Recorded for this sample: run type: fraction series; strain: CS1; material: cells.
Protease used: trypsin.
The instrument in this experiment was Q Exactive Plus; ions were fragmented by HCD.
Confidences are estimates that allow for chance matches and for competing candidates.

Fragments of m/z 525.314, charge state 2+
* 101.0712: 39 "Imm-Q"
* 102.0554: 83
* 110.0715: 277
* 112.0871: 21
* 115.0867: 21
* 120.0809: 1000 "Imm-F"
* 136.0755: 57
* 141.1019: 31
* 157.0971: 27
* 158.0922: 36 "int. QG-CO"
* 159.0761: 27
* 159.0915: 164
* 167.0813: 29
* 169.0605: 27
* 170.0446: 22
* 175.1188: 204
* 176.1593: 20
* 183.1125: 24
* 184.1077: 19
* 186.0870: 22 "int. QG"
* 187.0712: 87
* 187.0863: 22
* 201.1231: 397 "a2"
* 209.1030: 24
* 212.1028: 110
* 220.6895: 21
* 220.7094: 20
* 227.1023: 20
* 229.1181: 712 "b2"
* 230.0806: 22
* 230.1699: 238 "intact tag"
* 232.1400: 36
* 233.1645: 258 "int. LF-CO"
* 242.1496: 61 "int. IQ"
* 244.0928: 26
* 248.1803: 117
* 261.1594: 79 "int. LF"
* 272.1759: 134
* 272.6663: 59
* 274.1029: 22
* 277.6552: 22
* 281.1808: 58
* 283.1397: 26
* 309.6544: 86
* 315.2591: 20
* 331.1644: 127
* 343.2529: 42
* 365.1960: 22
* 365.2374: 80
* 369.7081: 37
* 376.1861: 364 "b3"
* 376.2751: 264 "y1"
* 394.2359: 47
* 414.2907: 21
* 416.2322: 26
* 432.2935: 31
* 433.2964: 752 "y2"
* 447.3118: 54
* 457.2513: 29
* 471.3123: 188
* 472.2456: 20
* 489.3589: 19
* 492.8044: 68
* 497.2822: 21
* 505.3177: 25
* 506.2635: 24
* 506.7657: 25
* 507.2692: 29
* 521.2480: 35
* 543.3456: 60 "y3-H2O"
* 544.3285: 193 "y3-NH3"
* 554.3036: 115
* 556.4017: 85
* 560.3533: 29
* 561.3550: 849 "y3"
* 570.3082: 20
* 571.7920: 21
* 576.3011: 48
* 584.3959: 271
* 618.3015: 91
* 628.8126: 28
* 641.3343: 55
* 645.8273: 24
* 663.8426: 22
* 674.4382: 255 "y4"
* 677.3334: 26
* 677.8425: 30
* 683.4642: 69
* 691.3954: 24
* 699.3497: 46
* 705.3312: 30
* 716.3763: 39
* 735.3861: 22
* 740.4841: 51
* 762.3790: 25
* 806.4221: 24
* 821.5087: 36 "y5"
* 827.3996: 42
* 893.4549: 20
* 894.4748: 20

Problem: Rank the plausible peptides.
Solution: DLFIQGK[TMT6plex]
Assignment confidence: strong
Alternative assignments: n/a

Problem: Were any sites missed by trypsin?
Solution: No missed cleavages.

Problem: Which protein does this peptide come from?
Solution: ATP-dependent zinc metalloprotease FtsH (ftsH, A0ABX6NET4), residues 236 to 242.

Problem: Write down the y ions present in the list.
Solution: y1, y2, y3, y4 and y5.